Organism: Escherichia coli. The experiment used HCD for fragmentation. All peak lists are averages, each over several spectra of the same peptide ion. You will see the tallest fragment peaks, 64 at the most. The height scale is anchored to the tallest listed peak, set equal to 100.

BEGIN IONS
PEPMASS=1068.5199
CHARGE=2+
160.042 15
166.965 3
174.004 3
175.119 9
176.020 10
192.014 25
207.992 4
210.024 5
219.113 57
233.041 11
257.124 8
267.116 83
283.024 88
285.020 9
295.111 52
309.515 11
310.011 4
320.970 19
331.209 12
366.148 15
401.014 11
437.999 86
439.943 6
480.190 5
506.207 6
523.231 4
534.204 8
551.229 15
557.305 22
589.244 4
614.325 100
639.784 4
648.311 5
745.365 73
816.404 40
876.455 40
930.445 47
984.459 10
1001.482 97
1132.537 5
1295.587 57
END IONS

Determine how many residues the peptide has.
Number of residues: 20.

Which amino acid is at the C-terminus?
Arginine, symbol R.

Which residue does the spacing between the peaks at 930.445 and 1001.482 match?
The difference is 71.037, which corresponds to alanine (A), residue mass 71.037.

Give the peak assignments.
y1 +R 175.119
y3 +GV 331.209
y5 +PE 557.305
y6 +G 614.325
y7 +M 745.365
y8 +A 816.404
y9 +N 930.445
y10 +A 1001.482
y12 +YM 1295.587
y10-17 984.459
y12-17^2 639.784
internal ANA 257.124
internal YM-28 267.116
internal YM 295.111
internal YMA 366.148
internal YMAN 480.190

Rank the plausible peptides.
  ASLEANVRYMANAMGPEGVR (very strong)